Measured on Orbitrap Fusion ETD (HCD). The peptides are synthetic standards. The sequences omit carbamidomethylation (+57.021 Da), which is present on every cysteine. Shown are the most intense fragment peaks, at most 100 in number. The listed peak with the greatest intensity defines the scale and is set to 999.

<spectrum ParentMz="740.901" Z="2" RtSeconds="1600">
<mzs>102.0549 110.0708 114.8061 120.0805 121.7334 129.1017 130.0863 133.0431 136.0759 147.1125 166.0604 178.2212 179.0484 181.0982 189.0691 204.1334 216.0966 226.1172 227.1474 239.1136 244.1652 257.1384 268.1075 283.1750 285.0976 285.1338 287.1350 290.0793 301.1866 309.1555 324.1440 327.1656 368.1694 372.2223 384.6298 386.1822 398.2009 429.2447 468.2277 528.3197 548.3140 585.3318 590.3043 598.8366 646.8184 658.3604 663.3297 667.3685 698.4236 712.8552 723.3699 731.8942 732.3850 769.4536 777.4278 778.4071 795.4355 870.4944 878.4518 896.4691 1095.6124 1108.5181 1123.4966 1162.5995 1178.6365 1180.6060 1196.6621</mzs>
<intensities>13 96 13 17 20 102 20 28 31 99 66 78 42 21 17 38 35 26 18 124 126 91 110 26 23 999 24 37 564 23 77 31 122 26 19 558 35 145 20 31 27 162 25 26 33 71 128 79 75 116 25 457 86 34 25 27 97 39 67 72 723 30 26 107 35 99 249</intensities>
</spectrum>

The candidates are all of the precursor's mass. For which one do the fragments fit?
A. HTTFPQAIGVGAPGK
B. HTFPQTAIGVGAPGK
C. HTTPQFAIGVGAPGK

B
Series b and y, matched ions: 12 for A, 16 for B and 12 for C.

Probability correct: 99%
Fragment ions: {"110.0708": "imm(H)", "120.0805": "imm(F)", "129.1017": "y1-H2O", "130.0863": "y1-NH3", "147.1125": "y1", "204.1334": "y2", "226.1172": "int. PQ", "239.1136": "b2", "283.1750": "y3-H2O", "301.1866": "y3", "309.1555": "int. PQT-H2O", "327.1656": "int. PQT", "368.1694": "b3-H2O", "372.2223": "y4", "386.1822": "b3", "398.2009": "int. PQTA", "429.2447": "y5", "528.3197": "y6", "548.3140": "y12²⁺", "585.3318": "y7", "698.4236": "y8", "731.8942": "precursor-H2O²⁺", "732.3850": "precursor-NH3²⁺", "769.4536": "y9", "870.4944": "y10", "878.4518": "b8-H2O", "896.4691": "b8", "1095.6124": "y12", "1162.5995": "b12-H2O", "1180.6060": "b12"}